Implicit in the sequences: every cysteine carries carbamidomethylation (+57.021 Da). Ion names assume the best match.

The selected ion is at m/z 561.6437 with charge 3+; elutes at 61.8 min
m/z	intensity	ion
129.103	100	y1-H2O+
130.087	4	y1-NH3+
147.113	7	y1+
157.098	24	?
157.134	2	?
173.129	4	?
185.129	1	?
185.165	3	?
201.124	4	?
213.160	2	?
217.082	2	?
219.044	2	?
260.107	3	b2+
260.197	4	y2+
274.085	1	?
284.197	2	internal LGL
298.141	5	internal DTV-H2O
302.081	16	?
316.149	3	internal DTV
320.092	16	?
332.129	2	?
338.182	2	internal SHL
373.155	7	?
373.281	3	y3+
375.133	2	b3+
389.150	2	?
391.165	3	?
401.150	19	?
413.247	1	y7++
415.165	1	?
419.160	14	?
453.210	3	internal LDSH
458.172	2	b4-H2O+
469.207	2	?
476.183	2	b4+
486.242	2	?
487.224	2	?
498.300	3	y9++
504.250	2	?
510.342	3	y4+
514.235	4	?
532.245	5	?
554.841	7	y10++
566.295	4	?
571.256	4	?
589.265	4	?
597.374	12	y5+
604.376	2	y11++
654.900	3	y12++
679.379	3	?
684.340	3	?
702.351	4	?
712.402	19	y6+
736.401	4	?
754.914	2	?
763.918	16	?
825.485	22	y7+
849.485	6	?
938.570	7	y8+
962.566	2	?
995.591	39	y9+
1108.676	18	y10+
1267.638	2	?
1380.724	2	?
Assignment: VCDTVLGLLDSHLIK
Confidence: high, 99%
Modifications: only the fixed ones; Precursor mass error: +1.2 ppm; Explained intensity: 59%; Source protein: 14-3-3 protein sigma (SFN, P31947); Protein's organism: Homo sapiens; Precursor neutral mass: 1681.909 Da; Stretches of unproven order: V1-C2

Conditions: The analysed material came from Homo sapiens. Fragmentation method: HCD.